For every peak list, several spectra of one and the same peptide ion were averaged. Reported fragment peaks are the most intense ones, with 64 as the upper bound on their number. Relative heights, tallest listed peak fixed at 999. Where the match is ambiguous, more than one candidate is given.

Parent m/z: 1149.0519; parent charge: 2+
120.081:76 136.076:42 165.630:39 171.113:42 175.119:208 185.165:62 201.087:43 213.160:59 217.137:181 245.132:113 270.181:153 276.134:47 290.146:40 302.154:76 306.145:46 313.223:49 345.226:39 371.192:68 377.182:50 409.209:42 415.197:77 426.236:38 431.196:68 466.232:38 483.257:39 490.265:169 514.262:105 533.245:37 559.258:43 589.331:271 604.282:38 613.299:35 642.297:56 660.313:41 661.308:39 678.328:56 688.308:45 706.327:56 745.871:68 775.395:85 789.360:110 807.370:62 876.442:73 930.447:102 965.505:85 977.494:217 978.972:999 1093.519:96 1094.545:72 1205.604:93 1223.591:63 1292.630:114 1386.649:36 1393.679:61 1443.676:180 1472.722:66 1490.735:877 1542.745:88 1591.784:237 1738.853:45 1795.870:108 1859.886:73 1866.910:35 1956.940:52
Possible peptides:
#1 MLGEAGFTPTSIDTTADVSLDR (secure)
Mods: none
Molecular formula: C97H157N25O37S
Bonds covered: 16 of 21
Fragment annotation:
* 120.081 = imm(F)
* 171.113 = int(LG)
* 175.119 = y1
* 201.087 = int(EA)
* 217.137 = a2
* 245.132 = b2
* 276.134 = int(AGF)
* 290.146 = y2
* 302.154 = b3
* 306.145 = int(GFT)
* 371.192 = int(LGEA)
* 377.182 = int(AGFT)
* 431.196 = b4
* 490.265 = y4
* 559.258 = b6
* 589.331 = y5
* 678.328 = a7
* 688.308 = b7-H2O
* 706.327 = b7
* 745.871 = y14 2+
* 775.395 = y7
* 789.360 = b8-H2O
* 807.370 = b8
* 876.442 = y8
* 977.494 = y9
* 1292.630 = y12
* 1393.679 = y13
* 1472.722 = y14-H2O
* 1490.735 = y14
* 1591.784 = y15
* 1738.853 = y16
* 1795.870 = y17
* 1866.910 = y18

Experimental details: Source species: Escherichia coli. Note that fragmentation was by HCD.